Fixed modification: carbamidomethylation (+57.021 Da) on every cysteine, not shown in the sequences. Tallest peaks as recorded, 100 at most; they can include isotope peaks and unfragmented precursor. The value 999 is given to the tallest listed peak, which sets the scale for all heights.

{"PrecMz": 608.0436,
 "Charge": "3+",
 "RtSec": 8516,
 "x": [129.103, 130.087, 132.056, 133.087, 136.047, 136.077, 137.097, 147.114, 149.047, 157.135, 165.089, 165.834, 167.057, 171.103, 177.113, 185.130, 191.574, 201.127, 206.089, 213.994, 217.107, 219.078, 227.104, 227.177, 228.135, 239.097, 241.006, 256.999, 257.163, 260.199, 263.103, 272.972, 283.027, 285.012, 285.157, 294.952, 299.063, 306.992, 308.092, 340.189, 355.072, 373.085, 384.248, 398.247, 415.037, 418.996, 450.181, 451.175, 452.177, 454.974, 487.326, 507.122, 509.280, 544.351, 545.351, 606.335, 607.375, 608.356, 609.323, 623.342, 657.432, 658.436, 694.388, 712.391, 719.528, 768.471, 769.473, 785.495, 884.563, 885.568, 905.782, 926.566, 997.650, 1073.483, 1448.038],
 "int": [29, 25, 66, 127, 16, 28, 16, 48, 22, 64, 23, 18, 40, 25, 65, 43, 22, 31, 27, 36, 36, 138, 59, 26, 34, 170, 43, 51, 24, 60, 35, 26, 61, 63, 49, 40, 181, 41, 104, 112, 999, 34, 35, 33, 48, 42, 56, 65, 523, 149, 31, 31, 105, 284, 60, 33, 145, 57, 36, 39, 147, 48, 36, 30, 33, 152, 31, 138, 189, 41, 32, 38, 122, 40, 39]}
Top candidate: IASTPEILLVQLGNLLK - confident
Modified residues: none | Molecular formula: C84H148N20O24 | Precursor error: +6.3 ppm | Cleavages seen: 10 of 16 | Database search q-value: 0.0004 | Protein match: Putative trypsin-like serine protease (A0A4D5RKP9) | Location: 407-423 | Organism: Ixodes scapularis | Precursor neutral mass: 1821.109 Da | Order not fixed by the main ion series: I1-A2, S3-I7, N14-L15
Assigned peaks: [(129.103, "y1-H2O"), (130.087, "y1-NH3"), (147.114, "y1"), (157.135, "a2"), (185.130, "b2"), (260.199, "y2"), (285.157, "internal LGN"), (340.189, "internal PEI"), (487.326, "y4"), (544.351, "y5"), (545.351, "y5 M+1"), (657.432, "y6"), (658.436, "y6 M+1"), (694.388, "b7-H2O"), (712.391, "b7"), (768.471, "y7-NH3"), (769.473, "y7-NH3 M+1"), (785.495, "y7"), (884.563, "y8"), (885.568, "y8 M+1"), (997.650, "y9")]

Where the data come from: Species listed for the study: Ixodes scapularis and Oryctolagus cuniculus. Experimental condition: extract: urea protein extract, trypsin digest. The digest was prepared with trypsin. The experiment used Q Exactive HF as its mass spectrometer.